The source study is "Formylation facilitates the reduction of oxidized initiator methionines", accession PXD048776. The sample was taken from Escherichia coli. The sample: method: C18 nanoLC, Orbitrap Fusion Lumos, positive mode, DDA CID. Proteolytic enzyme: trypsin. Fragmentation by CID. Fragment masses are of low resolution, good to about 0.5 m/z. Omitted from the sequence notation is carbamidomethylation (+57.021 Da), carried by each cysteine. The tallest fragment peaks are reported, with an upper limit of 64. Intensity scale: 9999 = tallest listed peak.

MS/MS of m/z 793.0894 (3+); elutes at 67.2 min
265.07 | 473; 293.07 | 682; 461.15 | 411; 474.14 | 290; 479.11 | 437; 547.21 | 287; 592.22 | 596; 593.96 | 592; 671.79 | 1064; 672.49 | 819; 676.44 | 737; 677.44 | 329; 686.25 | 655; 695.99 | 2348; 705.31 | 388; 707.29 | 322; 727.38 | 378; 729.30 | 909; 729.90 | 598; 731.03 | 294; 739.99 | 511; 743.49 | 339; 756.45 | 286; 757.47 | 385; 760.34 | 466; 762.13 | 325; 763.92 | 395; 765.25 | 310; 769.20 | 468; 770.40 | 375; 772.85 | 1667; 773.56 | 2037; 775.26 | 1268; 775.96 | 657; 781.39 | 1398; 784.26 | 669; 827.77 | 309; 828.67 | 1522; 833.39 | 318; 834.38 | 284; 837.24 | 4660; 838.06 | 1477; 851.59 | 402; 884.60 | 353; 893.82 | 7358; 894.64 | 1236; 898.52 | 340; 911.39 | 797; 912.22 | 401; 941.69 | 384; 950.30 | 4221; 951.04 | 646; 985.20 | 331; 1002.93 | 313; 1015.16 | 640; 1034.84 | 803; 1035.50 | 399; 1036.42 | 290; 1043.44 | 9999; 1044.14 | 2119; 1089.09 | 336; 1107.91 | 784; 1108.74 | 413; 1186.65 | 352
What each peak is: [(676.44, "y5"), (1186.65, "y10"), (593.96, "y10^2+"), (671.79, "y11^2+ +R"), (772.85, "y13^2+ +SD"), (837.24, "y14^2+ +Q"), (893.82, "y15^2+ +I"), (950.30, "y16^2+ +I"), (1043.44, "y18^2+ +GE"), (695.99, "y18^3+"), (293.07, "b2 +YE"), (479.11, "b4 +GE"), (592.22, "b5 +I"), (705.31, "b6 +I"), (833.39, "b7 +Q"), (1035.50, "b9 +SD"), (851.59, "b15^2+"), (265.07, "a2"), (677.44, "y5 isotope"), (1036.42, "b9 isotope")]
Shortlist:
* YEGEIIQSDRPGENILLFKR | confident
Share of listed intensity explained: 57%
Cleavages seen: 8 of 19
Taxon: Escherichia coli
Neutral mass: 2376.246 Da
Order not fixed by the main ion series: Y1-E2, G3-E4, S8-D9, P11-I15, L16-R20